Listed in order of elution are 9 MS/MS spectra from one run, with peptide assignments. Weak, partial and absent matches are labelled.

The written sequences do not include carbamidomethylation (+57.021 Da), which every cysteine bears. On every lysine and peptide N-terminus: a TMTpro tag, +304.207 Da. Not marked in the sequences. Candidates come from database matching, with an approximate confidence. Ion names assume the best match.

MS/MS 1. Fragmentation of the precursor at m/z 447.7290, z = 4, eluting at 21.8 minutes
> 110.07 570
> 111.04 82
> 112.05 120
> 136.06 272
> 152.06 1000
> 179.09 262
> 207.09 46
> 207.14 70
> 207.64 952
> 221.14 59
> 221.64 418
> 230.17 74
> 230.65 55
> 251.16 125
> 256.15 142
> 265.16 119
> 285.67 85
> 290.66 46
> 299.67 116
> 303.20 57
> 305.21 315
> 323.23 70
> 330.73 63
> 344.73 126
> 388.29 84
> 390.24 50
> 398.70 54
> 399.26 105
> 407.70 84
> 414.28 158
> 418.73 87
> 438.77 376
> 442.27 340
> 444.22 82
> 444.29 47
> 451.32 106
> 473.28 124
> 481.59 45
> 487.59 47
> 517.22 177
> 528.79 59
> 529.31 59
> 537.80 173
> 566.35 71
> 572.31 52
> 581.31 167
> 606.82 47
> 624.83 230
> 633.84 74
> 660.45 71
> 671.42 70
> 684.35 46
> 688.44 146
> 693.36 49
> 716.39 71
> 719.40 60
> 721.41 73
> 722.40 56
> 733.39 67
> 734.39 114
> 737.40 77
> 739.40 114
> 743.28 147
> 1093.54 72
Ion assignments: 451.32 = y1 +K, 566.35 = y2 +D, 390.24 = y4++ +GR, 438.77 = y5++ +P, 442.27 = b1 +H, 221.64 = b1++, 529.31 = b2 +S, 265.16 = b2++, 473.28 = y6-H3PO4++, 537.80 = y7-H3PO4++, 581.31 = y8-H3PO4++, 624.83 = y9-H3PO4++, 256.15 = b2-H2O++, 299.67 = b3-H2O++, 407.70 = b5-H3PO4++, 414.28 = a1, 110.07 = H immonium, 305.21 = cleaved tag
Rank 1: HSSES[Phospho]PGRDK - 95%; HSS[Phospho]ESPGRDK - 5%

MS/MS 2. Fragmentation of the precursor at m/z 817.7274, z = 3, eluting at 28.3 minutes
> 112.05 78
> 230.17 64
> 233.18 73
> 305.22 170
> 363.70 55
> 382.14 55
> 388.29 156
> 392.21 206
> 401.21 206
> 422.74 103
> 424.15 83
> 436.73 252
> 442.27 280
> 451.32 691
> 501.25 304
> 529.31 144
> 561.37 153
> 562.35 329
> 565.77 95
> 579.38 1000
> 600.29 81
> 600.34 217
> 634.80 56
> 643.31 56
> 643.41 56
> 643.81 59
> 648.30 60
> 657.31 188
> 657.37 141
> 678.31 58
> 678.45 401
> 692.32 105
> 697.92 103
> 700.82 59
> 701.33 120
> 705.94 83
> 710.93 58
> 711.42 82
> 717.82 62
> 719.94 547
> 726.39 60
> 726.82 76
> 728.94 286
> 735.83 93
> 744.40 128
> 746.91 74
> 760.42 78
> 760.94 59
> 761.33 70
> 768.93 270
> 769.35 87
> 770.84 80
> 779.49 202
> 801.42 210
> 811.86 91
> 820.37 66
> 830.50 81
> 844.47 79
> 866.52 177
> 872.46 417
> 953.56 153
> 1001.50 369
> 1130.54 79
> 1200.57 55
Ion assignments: 451.32 = y1 +K, 579.38 = y2 +Q, 678.45 = y3 +V, 779.49 = y4 +T, 866.52 = y5 +S, 953.56 = y6 +S, 442.27 = b1 +H, 529.31 = b2 +S, 600.34 = b3 +A, 657.37 = b4 +G, 744.40 = b5 +S, 801.42 = b6 +G, 401.21 = b6++, 872.46 = b7 +A, 436.73 = b7++, 1001.50 = b8 +E, 501.25 = b8++, 1130.54 = b9 +E, 565.77 = b9++, 561.37 = y2-H2O, 562.35 = y2-NH3, 726.39 = b5-H2O, 363.70 = b5-H2O++, 392.21 = b6-H2O++, 600.29 = b10-H3PO4++, 657.31 = b11-H3PO4++, 700.82 = b12-H3PO4++, 305.22 = cleaved tag
Rank 1: HSAGSGAEES[Phospho]NSSSTVQK - 98%

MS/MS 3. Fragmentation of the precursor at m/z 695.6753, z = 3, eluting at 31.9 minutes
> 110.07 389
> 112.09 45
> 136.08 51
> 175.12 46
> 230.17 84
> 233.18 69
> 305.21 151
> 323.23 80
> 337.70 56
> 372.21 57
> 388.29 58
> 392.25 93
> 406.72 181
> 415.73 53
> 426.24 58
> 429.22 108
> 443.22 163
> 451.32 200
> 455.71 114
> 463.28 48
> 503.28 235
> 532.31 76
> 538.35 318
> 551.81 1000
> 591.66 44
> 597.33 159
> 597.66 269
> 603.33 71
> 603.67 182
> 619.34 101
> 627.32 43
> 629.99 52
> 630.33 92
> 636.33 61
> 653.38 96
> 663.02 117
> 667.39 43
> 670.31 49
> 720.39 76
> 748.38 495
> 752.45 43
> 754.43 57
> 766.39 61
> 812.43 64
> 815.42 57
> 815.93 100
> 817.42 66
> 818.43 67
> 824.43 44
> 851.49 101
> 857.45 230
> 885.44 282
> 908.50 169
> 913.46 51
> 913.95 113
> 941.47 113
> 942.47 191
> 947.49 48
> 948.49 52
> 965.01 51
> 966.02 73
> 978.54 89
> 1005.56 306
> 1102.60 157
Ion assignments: 451.32 = y1 +K, 538.35 = y2 +S, 667.39 = y3 +E, 754.43 = y4 +S, 851.49 = y5 +P, 426.24 = y5++, 908.50 = y6 +G, 1005.56 = y7 +P, 503.28 = y7++, 1102.60 = y8 +P, 551.81 = y8++, 392.25 = b1 +S, 463.28 = b2 +A, 532.31 = b3-H3PO4, 619.34 = b4-H3PO4, 748.38 = b5-H3PO4, 885.44 = b6-H3PO4, 443.22 = b6-H3PO4++, 663.02 = parent-H3PO4+++, 110.07 = H immonium, 305.21 = cleaved tag
Rank 1: SAS[Phospho]SEHPPGPSESK - 60%; SASS[Phospho]EHPPGPSESK - 40%

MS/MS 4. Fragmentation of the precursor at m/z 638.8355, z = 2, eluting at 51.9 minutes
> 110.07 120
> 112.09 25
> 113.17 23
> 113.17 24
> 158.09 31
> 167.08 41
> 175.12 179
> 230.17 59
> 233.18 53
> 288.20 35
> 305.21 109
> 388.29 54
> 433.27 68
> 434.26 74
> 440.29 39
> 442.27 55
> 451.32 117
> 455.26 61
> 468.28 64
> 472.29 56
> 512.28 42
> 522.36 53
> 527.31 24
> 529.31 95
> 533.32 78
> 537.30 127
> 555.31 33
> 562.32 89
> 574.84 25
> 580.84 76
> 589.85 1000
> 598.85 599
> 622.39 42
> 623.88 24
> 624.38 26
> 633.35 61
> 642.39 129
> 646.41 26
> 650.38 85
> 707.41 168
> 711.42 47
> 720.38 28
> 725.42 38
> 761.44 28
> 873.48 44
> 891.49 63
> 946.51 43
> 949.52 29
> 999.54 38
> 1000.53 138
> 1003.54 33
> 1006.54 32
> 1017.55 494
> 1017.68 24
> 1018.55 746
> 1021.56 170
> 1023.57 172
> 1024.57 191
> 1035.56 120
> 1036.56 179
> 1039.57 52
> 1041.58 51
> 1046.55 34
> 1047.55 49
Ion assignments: 175.12 = y1 +R, 288.20 = y2 +L, 472.29 = y4 +PS, 529.31 = y5 +G, 642.39 = y6 +L, 468.28 = b1 +Y, 158.09 = y1-NH3, 455.26 = y4-NH3, 512.28 = y5-NH3, 624.38 = y6-H2O, 711.42 = y7-H3PO4, 537.30 = b2-H3PO4, 650.38 = b3-H3PO4, 707.41 = b4-H3PO4, 891.49 = b6-H3PO4, 440.29 = a1, 589.85 = parent-H3PO4++, 112.09 = R-NH3 immonium, 305.21 = cleaved tag
Rank 1: YS[Phospho]LGPSLR - 99%

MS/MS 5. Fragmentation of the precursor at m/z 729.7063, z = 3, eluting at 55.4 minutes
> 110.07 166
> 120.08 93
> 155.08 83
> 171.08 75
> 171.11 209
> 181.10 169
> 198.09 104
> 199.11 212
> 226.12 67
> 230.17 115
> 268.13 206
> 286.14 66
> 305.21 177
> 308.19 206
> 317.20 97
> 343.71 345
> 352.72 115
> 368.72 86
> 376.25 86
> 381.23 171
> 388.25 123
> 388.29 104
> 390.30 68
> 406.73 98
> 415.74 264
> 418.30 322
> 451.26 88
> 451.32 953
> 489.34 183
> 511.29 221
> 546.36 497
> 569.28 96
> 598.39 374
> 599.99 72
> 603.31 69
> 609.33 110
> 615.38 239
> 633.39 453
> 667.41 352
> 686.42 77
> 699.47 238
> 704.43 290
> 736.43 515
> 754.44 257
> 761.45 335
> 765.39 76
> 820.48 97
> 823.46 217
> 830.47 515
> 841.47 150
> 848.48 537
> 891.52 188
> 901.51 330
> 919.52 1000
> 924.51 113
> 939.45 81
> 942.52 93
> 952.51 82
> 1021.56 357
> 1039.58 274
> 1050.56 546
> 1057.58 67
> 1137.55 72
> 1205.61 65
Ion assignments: 451.32 = y1 +K, 598.39 = y2 +F, 765.39 = y3 +S[Phospho], 939.45 = y5 +SS, 1137.55 = y7 +PT, 569.28 = y7++, 418.30 = b1 +L, 546.36 = b2 +Q, 633.39 = b3 +S, 704.43 = b4 +A, 761.45 = b5 +G, 848.48 = b6 +S, 919.52 = b7 +A, 1050.56 = b8 +M, 667.41 = y3-H3PO4, 754.44 = y4-H3PO4, 841.47 = y5-H3PO4, 942.52 = y6-H3PO4, 1039.58 = y7-H3PO4, 615.38 = b3-H2O, 686.42 = b4-H2O, 830.47 = b6-H2O, 901.51 = b7-H2O, 390.30 = a1, 820.48 = a6, 891.52 = a7, 171.11 = PT-CO internal, 181.10 = PT-H2O internal, 199.11 = PT internal, 268.13 = PTS-H2O internal, 286.14 = PTS internal, 120.08 = F immonium, 305.21 = cleaved tag
Rank 1: LQSAGSAMPTSSS[Phospho]FK - 98%

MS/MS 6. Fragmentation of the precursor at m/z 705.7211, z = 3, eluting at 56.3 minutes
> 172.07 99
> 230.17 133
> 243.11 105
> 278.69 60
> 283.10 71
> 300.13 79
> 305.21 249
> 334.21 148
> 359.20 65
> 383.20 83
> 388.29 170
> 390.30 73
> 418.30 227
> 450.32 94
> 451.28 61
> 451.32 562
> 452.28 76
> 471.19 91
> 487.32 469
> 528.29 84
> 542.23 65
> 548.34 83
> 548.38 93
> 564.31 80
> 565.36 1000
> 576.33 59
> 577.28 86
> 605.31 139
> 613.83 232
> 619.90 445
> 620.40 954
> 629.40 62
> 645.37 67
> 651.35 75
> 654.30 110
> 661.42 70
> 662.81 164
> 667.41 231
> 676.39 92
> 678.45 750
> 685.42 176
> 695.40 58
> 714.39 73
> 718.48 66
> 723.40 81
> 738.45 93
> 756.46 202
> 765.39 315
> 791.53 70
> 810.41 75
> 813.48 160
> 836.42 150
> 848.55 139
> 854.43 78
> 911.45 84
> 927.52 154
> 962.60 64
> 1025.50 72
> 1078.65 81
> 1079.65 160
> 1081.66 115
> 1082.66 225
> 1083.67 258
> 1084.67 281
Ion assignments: 451.32 = y1 +K, 565.36 = y2 +N, 678.45 = y3 +L, 791.53 = y4 +L, 848.55 = y5 +G, 962.60 = y6 +N, 418.30 = b1 +I, 854.43 = b5, 911.45 = b6 +G, 1025.50 = b7 +N, 548.34 = y2-NH3, 661.42 = y3-NH3, 487.32 = b2-H3PO4, 685.42 = b4-H3PO4, 765.39 = b4-H2O, 756.46 = b5-H3PO4, 836.42 = b5-H2O, 813.48 = b6-H3PO4, 927.52 = b7-H3PO4, 390.30 = a1, 172.07 = GN internal, 243.11 = NQ internal, 300.13 = GNQ internal, 305.21 = cleaved tag
Rank 1: IS[Phospho]PTAGNQNGLLNK - 99%

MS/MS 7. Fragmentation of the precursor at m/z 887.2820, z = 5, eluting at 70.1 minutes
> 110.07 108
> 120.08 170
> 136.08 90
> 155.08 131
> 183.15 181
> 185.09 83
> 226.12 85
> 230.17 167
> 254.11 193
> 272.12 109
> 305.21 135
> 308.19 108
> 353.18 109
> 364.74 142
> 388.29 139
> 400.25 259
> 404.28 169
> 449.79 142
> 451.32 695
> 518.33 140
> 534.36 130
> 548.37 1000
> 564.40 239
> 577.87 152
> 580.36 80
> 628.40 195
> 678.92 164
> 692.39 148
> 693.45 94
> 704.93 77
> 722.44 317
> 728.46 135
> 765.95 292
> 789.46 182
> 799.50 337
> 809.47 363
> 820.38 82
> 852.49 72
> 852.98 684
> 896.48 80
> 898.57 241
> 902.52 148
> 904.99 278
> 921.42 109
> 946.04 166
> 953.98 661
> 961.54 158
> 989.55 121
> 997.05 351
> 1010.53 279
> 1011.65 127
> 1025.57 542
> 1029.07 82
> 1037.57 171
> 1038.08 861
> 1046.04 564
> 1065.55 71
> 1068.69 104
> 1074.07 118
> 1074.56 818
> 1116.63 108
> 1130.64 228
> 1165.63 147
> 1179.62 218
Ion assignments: 451.32 = y1 +K, 548.37 = y2 +P, 534.36 = y4++ +SK, 577.87 = y5++ +S, 628.40 = y6++ +T, 678.92 = y7++ +T, 722.44 = y8++ +S, 765.95 = y9++ +S, 809.47 = y10++ +S, 852.98 = y11++ +S, 902.52 = y12++ +V, 946.04 = y13++ +S, 989.55 = y14++ +S, 1038.08 = y15++ +P, 692.39 = y15+++, 404.28 = b1 +V, 518.33 = b3 +GG, 728.46 = b5 +PL, 799.50 = b6 +A, 898.57 = b7 +V, 1011.65 = b8 +L, 704.93 = b12++, 953.98 = b16++, 1010.53 = b17++ +L, 1046.04 = b18++ +A, 1074.56 = b19++ +G, 1179.62 = b21++ +PL, 1029.07 = y15-H2O++, 904.99 = b16-H3PO4++, 961.54 = b17-H3PO4++, 997.05 = b18-H3PO4++, 1025.57 = b19-H3PO4++, 1065.55 = b19-H2O++, 1130.64 = b21-H3PO4++, 155.08 = GP internal, 185.09 = PS internal, 226.12 = AGP internal, 254.11 = PSS-H2O internal, 272.12 = PSS internal, 305.21 = cleaved tag
Rank 1: VGGPLAVLGPSRSS[Phospho]EDLAGPLPSSVSSSSTTSSKPK - 45%; VGGPLAVLGPSRS[Phospho]SEDLAGPLPSSVSSSSTTSSKPK - 40%; VGGPLAVLGPS[Phospho]RSSEDLAGPLPSSVSSSSTTSSKPK - 15%

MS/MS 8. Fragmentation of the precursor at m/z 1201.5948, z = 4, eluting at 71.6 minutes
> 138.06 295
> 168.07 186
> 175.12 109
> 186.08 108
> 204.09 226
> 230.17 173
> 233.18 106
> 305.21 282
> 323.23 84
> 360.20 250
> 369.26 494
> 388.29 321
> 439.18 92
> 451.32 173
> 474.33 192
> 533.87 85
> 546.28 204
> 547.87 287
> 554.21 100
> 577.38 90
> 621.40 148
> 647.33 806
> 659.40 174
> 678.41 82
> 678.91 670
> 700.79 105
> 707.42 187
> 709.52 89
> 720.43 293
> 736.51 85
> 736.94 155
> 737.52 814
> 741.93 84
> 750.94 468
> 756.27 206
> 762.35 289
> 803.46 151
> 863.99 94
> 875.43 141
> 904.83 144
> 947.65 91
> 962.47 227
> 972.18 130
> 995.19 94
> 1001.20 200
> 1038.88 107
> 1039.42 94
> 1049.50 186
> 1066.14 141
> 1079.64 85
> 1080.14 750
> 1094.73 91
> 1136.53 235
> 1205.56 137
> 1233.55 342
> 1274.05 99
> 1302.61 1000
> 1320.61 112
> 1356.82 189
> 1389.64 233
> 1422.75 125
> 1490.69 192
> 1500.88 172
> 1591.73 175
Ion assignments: 175.12 = y1 +R, 360.20 = y4 +GAG, 546.28 = y5 +W, 647.33 = y6 +T, 762.35 = y7 +D, 875.43 = y8 +L, 962.47 = y9 +S, 1049.50 = y10 +S, 1136.53 = y11 +S, 700.79 = y13++ +PS[Phospho], 737.52 = b1 +K, 369.26 = b1++, 947.65 = b3 +PL, 474.33 = b3++, 1094.73 = b4 +F, 547.87 = b4++, 621.40 = b5++ +F, 1356.82 = b6 +D, 678.91 = b6++, 707.42 = b7++ +G, 1500.88 = b8 +S, 750.94 = b8++, 863.99 = b10++ +PE, 1080.14 = b11++ +K, 720.43 = b11+++, 904.83 = b16+++, 972.18 = b18+++ +SD, 1001.20 = b19+++ +S, 1038.88 = b20+++ +L, 1205.56 = y12-H3PO4, 1302.61 = y13-H3PO4, 1389.64 = y14-H3PO4, 1490.69 = y15-H3PO4, 1591.73 = y16-H3PO4, 1274.05 = y25-H3PO4++, 741.93 = b8-H2O++, 709.52 = a1, 439.18 = PPED internal, 554.21 = PPEDD internal, 659.40 = PEK internal, 305.21 = cleaved tag
Rank 1: KPLFFDGSPEKPPEDDSDSLTTSPS[Phospho]SSSLDTWGAGR - 85%; KPLFFDGSPEKPPEDDSDSLTTSPSS[Phospho]SSLDTWGAGR - 10%

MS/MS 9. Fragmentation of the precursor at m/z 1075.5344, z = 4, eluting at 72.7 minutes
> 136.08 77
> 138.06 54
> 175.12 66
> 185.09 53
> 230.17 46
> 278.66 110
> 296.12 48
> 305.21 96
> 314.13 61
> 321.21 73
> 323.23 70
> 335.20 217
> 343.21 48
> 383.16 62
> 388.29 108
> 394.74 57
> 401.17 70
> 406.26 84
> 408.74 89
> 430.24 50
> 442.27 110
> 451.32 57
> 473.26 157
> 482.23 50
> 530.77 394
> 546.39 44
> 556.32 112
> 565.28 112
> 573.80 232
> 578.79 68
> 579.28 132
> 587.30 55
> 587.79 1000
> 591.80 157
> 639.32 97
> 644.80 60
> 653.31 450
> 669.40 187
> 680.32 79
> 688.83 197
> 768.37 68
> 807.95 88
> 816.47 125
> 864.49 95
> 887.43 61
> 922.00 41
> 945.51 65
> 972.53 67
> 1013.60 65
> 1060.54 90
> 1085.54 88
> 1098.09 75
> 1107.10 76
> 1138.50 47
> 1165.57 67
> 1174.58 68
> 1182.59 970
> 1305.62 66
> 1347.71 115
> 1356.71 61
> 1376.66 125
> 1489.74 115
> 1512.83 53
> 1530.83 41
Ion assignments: 175.12 = y1 +R, 343.21 = y3 +PA, 430.24 = y4 +S, 887.43 = y9, 1085.54 = y11 +PT, 1182.59 = y12 +P, 591.80 = y12++, 807.95 = y13++ +K, 864.49 = y14++ +L, 922.00 = y15++ +D, 972.53 = y16++ +T, 442.27 = b1 +H, 556.32 = b2 +N, 278.66 = b2++, 669.40 = b3 +L, 335.20 = b3++, 816.47 = b4 +F, 408.74 = b4++, 945.51 = b5 +E, 473.26 = b5++, 1060.54 = b6 +D, 530.77 = b6++, 1174.58 = b7 +N, 587.79 = b7++, 1305.62 = b8 +M, 653.31 = b8++, 1376.66 = b9 +A, 688.83 = b9++, 1489.74 = b10 +L, 1165.57 = y12-NH3, 1107.10 = y19-H3PO4++, 1356.71 = y24-H3PO4++, 578.79 = b7-H2O++, 579.28 = b7-NH3++, 644.80 = b8-NH3++, 680.32 = b9-NH3++, 185.09 = PS internal, 296.12 = PSE-H2O internal, 314.13 = PSE internal, 401.17 = PSES internal, 546.39 = LK internal, 305.21 = cleaved tag
Rank 1: HNLFEDNMALPSESVS[Phospho]SLTDLKPPTGSNQASPAR - 40%; HNLFEDNMALPSESVSS[Phospho]LTDLKPPTGSNQASPAR - 35%; HNLFEDNMALPS[Phospho]ESVSSLTDLKPPTGSNQASPAR - 10%; HNLFEDNMALPSES[Phospho]VSSLTDLKPPTGSNQASPAR - 10%

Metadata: Species sampled: Homo sapiens. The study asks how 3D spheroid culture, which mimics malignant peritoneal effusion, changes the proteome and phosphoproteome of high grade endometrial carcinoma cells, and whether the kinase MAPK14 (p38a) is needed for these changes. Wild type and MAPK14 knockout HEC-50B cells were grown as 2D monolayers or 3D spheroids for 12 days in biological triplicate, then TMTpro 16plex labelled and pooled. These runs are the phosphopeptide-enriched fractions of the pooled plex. Digestion of the proteins employed trypsin. Which instrument and fragmentation? Orbitrap Exploris 480 and HCD.